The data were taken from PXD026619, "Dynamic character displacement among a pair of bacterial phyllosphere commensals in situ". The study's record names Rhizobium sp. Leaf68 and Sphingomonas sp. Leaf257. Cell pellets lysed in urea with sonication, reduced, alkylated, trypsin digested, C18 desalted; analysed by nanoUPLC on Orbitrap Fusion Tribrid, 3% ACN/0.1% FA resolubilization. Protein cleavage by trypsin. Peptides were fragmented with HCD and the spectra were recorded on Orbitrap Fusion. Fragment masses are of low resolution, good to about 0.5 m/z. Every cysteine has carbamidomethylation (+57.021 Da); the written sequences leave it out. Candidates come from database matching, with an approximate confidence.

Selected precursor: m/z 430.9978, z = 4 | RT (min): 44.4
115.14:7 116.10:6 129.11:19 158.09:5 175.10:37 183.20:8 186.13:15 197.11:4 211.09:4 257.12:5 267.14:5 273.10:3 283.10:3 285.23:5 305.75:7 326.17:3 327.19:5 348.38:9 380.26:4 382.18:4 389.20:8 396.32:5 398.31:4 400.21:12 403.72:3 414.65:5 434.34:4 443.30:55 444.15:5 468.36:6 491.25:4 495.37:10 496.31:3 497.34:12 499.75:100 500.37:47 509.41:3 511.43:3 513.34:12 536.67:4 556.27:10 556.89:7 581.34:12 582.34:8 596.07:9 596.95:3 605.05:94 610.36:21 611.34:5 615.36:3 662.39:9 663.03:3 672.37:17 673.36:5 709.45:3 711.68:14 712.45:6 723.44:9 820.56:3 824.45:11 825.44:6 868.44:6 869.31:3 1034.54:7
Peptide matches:
  IGKVDPLIGRGPEVDR (0.99)
Modified residues: none
Monoisotopic mass: 1719.9632 Da
Precursor mass error: -0.6 ppm
Backbone bonds with an ion: 10 of 15
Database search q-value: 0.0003
Source protein: ATP-dependent Clp protease ATP-binding subunit ClpA (clpA, A0ABU5LVB1)
Residues whose order the peaks leave open: I1-K3, G9-R10, P12-E13, V14-D15
Peak identities:
158.09 y1-NH3
175.10 y1
257.12 b5++
273.10 y2-NH3
305.75 b6++
380.26 b4-H2O
389.20 y3
398.31 b4
443.30 y8++
495.37 b5-H2O
499.75 y9++
513.34 b5
556.27 y10++
596.07 y11-H2O++
605.05 y11++
610.36 b6
611.34 b6 isotope
615.36 y5
662.39 y12++
672.37 y6
673.36 y6 isotope
711.68 y13++
723.44 b7
868.44 y8-NH3
869.31 y8-NH3 isotope